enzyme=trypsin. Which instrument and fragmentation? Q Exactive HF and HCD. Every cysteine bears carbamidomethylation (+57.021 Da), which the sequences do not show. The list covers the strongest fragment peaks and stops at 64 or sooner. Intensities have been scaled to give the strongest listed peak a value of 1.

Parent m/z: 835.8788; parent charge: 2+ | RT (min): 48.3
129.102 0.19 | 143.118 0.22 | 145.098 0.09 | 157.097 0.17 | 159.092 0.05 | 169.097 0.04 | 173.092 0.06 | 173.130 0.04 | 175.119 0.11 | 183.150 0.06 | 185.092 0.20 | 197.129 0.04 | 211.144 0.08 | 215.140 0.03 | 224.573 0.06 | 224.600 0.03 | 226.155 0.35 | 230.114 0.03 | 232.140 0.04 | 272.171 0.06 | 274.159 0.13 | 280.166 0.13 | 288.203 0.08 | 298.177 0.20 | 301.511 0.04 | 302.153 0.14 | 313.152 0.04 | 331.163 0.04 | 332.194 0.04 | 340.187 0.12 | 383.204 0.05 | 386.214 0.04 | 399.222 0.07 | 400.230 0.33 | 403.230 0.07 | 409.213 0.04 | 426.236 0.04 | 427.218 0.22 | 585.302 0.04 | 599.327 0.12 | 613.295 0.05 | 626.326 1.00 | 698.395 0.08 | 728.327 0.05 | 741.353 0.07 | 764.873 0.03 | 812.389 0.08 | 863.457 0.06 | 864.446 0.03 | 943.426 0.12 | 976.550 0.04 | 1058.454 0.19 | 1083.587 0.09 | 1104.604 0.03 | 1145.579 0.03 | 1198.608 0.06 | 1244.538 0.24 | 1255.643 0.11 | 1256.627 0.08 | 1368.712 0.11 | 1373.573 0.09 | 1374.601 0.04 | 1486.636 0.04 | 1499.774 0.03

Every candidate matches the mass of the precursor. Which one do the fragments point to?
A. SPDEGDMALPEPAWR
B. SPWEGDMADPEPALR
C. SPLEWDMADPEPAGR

The answer is C.

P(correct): 99%
Explained peaks: 157.10 a2, 159.09 imm(W), 169.10 internal PA, 175.12 y1, 183.15 internal PL-CO, 185.09 b2, 211.14 internal PL, 232.14 y2, 280.17 b3-H2O, 298.18 b3, 340.19 internal PLE, 383.20 y4-NH3, 399.22 a4, 400.23 y4, 409.21 b4-H2O, 427.22 b4, 585.30 a5, 613.30 b5, 626.33 y6, 728.33 b6, 741.35 y7, 812.39 y8, 943.43 y9, 1058.45 y10, 1244.54 y11, 1373.57 y12